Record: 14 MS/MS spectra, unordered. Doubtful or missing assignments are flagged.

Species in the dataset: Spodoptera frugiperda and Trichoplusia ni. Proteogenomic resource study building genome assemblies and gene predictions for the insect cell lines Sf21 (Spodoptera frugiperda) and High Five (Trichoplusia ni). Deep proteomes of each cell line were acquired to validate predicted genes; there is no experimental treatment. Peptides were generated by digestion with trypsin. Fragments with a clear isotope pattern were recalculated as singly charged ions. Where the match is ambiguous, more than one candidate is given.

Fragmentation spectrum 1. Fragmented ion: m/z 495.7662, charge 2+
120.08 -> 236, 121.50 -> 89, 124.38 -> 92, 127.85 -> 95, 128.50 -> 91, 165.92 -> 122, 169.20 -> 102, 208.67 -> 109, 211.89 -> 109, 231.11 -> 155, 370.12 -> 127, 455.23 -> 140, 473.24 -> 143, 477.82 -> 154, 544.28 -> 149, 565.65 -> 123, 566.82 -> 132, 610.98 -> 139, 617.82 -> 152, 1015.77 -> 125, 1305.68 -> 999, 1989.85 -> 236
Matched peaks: no assignments
Proposed peptide: no reliable match

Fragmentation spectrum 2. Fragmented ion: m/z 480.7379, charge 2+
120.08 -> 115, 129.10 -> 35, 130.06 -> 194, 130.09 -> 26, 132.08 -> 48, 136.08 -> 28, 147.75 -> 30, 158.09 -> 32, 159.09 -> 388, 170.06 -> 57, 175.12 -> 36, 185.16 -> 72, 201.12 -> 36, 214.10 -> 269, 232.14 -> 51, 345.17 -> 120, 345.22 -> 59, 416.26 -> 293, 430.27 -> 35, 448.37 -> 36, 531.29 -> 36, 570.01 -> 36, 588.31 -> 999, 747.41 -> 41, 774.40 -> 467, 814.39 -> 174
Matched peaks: 175.12: y1, 232.14: y2, 345.22: y3, 416.26: y4, 531.29: y5, 588.31: y6, 774.40: y7, 158.09: y1-NH3, 345.17: a2, 159.09: Imm-W
Proposed peptide: WWGDALGR (near certain)
Formula: C45H61N13O11
Calculated mass: 959.4613 Da
Mass error: -0.1 ppm
Protein: Beta-hexosaminidase (FDL, D3GGI7)
Residues: 3-10

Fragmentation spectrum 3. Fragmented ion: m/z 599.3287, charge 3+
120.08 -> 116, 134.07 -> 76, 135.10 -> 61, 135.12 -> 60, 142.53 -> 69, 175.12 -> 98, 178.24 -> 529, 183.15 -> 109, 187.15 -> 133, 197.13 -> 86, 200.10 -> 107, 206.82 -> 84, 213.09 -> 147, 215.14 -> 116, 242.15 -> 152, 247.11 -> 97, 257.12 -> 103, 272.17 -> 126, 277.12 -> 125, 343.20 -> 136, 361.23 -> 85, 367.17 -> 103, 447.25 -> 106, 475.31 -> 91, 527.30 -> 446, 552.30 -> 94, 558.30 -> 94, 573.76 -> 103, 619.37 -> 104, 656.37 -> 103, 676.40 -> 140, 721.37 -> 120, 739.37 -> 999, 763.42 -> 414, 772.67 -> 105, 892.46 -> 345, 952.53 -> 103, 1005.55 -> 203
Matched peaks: no assignments
Proposed peptide: unknown

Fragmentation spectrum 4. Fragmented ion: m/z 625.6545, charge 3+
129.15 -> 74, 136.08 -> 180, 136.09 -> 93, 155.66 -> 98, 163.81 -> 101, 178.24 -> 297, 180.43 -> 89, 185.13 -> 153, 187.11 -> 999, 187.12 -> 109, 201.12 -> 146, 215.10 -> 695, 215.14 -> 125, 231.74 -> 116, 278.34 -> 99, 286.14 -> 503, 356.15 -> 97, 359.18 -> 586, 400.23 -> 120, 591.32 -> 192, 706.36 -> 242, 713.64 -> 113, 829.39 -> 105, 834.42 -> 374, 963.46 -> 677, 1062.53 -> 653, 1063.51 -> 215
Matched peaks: no assignments
Proposed peptide: unknown

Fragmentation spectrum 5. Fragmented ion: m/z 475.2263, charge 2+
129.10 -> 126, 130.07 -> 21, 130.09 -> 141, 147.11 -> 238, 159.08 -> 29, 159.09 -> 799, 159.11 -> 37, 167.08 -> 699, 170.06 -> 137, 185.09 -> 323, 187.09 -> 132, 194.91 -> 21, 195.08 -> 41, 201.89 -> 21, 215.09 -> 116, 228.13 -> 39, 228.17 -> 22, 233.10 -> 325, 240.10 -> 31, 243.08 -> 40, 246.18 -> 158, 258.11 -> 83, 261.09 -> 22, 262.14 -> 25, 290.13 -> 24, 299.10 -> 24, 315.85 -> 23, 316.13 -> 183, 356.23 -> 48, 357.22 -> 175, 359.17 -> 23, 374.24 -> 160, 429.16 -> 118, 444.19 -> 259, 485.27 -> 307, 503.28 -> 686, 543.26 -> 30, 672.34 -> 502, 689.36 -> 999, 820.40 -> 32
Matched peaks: 147.11: y1, 246.18: y2, 374.24: y3, 503.28: y4, 689.36: y5, 820.40: y6, 129.10: y1-H2O, 130.09: y1-NH3, 228.17: y2-H2O, 356.23: y3-H2O, 357.22: y3-NH3, 485.27: y4-H2O, 672.34: y5-NH3, 243.08: b2-H2O, 429.16: b3-H2O, 233.10: a2, 228.13: int. QV, 240.10: int. EQ-H2O, 258.11: int. EQ, 316.13: int. WE, 444.19: int. WEQ, 543.26: int. WEQV, 159.09: Imm-W
Proposed peptide: EMWEQVK (near certain)
Formula: C42H64N10O13S
Calculated mass: 948.4375 Da
Mass error: +0.6 ppm

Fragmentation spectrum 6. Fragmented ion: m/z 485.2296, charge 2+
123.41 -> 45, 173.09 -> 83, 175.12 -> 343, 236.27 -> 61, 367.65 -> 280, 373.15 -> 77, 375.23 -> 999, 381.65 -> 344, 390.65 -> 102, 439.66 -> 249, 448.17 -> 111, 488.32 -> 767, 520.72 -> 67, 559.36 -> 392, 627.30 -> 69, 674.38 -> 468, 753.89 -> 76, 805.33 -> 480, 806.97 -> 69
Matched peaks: no assignments
Proposed peptide: unidentified

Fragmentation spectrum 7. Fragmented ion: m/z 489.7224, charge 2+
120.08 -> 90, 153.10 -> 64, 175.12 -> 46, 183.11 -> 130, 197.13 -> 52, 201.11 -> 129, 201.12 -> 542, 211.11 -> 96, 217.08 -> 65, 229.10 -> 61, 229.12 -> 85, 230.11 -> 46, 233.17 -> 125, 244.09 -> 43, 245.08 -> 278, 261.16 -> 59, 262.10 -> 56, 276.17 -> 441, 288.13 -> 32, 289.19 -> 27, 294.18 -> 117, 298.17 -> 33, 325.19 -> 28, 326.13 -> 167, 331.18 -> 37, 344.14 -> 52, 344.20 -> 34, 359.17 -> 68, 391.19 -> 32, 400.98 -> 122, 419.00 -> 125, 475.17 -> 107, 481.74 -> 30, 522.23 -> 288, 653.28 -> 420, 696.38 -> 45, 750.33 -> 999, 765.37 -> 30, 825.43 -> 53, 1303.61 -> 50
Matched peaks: 175.12: y1, 276.17: y2, 391.19: y3, 522.23: y4, 653.28: y5, 750.33: y6, 211.11: b2-H2O, 201.12: a2, 298.17: a3, 217.08: int. DT, 475.17: int. PMMD
Proposed peptide: DLPMMDTR (near certain)
Formula: C39H67N11O14S2
Calculated mass: 977.4310 Da
Mass error: -0.8 ppm

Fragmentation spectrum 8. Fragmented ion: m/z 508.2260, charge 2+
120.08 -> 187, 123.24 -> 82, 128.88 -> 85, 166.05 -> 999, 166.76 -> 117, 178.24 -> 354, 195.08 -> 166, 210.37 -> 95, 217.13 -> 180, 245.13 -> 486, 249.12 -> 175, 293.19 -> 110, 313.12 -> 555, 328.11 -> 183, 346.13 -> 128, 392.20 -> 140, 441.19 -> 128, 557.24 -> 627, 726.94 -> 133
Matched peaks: 166.05: y1, 313.12: y2, 557.24: y4, 346.13: b3, 249.12: y2-CH4SO, 328.11: b3-H2O, 441.19: b4-H2O, 217.13: int. PF-CO, 245.13: int. PF, 392.20: int. PFF, 120.08: Imm-F
Proposed peptide: ETDLPFFM[+15.9949] (very likely)
Formula: C47H66N8O15S
Calculated mass: 1014.4368 Da
Mass error: +0.6 ppm
Protein: Uncharacterized protein LOC113496498 (LOC113496498, A0A7E5VTE7)
Residues: 354-361

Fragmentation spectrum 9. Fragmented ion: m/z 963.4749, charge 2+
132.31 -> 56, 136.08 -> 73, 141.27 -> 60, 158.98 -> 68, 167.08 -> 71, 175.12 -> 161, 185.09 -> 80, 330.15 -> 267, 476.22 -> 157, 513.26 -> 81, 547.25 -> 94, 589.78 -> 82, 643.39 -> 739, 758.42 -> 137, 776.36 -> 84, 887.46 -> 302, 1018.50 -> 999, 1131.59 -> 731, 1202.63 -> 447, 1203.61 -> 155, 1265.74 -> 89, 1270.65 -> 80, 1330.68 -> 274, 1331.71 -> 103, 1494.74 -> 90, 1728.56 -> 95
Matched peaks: no assignments
Proposed peptide: not identified

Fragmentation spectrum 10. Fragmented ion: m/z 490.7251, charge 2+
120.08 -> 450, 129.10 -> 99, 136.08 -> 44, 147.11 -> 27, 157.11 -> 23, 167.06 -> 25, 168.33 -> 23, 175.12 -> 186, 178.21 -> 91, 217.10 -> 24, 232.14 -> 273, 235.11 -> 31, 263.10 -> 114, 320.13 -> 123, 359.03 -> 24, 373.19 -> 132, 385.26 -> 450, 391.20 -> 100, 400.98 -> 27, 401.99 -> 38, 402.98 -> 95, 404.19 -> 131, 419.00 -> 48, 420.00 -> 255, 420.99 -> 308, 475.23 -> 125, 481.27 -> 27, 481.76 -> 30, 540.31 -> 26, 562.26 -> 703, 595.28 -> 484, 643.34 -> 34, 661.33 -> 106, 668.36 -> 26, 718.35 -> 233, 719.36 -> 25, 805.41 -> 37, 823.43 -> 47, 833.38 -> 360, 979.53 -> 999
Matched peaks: no assignments
Proposed peptide: no confident match

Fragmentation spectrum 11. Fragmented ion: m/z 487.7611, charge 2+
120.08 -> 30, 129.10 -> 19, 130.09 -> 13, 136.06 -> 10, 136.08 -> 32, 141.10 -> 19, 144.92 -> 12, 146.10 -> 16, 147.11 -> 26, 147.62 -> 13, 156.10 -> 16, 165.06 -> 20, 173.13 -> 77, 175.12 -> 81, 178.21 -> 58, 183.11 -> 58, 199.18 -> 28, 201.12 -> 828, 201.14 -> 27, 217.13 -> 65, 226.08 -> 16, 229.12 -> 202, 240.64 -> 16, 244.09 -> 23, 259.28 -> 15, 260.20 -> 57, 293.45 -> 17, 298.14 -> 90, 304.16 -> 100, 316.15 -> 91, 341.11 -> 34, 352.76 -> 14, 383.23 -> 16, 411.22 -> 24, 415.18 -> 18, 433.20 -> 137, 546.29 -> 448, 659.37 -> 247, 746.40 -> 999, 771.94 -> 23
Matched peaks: 175.12: y1, 304.16: y2, 433.20: y3, 546.29: y4, 659.37: y5, 746.40: y6, 229.12: b2, 316.15: b3, 298.14: b3-H2O, 411.22: b4-H2O, 201.12: a2
Proposed peptide: DLSLLEER (very likely)
Formula: C41H71N11O16
Calculated mass: 973.5080 Da
Mass error: -0.4 ppm

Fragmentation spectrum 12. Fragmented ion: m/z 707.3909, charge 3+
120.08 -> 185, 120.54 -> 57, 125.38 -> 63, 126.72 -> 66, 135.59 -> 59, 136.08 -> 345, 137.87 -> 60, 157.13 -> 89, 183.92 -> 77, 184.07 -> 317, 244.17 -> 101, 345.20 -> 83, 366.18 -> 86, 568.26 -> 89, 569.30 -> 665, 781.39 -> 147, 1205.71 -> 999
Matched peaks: no assignments
Proposed peptide: none found

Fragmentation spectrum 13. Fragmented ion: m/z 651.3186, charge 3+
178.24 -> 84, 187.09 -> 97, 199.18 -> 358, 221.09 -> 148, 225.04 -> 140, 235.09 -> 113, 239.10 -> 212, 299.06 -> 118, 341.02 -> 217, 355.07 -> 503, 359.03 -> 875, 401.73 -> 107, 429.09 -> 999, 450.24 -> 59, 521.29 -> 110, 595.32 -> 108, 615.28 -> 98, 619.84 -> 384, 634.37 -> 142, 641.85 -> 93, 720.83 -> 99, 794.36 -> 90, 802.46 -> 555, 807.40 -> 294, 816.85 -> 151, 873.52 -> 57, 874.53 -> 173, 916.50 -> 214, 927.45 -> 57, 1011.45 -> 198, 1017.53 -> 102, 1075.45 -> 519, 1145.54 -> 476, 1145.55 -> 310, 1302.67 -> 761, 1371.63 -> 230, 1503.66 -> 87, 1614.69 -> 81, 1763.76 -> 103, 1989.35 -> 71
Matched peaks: no assignments
Proposed peptide: unidentified

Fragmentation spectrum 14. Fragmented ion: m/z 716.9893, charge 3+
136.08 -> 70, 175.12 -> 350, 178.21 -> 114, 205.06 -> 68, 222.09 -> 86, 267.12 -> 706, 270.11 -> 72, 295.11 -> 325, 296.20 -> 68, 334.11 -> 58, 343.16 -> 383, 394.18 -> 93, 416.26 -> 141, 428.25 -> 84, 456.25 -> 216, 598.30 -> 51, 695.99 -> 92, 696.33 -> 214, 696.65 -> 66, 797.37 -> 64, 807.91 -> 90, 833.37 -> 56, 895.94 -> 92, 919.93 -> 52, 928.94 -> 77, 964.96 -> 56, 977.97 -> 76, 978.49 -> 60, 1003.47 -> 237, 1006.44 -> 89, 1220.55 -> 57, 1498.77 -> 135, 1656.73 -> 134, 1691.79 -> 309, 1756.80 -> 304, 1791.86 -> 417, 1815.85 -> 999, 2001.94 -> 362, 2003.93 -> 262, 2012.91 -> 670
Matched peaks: no assignments
Proposed peptide: no reliable match